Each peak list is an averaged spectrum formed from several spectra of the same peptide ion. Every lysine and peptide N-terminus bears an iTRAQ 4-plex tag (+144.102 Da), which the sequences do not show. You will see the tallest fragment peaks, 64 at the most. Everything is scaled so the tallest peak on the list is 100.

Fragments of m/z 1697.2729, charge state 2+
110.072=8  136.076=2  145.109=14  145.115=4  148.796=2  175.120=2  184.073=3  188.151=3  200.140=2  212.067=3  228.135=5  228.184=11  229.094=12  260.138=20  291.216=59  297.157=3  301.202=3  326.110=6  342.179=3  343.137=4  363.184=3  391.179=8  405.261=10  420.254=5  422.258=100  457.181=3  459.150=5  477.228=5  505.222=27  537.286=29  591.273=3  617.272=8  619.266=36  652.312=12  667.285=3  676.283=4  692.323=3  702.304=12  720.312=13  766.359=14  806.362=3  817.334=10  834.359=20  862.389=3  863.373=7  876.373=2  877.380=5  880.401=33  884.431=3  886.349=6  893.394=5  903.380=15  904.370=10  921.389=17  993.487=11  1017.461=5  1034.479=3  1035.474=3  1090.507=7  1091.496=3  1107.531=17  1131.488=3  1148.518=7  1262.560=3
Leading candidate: DMNNTNSLNNNNINNNNNININNDDMK
Estimated probability: 99%
Modified residues: only the fixed ones
Elemental formula: C127[13C]6H217N45[15N]2O53S2
Monoisotopic mass: 3392.5313 Da
Residues the ladder does not order: N11-I19
Peaks accounted for:
145.109 intact tag
200.140 LN-CO internal
228.135 LN internal
229.094 NN internal
260.138 b1
291.216 y1
342.179 LNN internal
343.137 NNN internal
363.184 a2
391.179 b2
422.258 y2
457.181 NNNN internal
459.150 NNDD internal
477.228 a3
505.222 b3
537.286 y3
591.273 a4
619.266 b4
652.312 y4
692.323 a5
702.304 b5-H2O
720.312 b5
766.359 y5
806.362 a6
817.334 b6-NH3
834.359 b6
862.389 y6-H2O
863.373 y6-NH3
880.401 y6
893.394 a7
903.380 b7-H2O
904.370 b7-NH3
921.389 b7
993.487 y7
1034.479 b8
1035.474 b8 iso1
1090.507 y8-NH3
1091.496 y8-NH3 iso1
1107.531 y8
1131.488 b9-NH3
1148.518 b9
1262.560 b10

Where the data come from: Organism: Plasmodium falciparum. These are HCD spectra.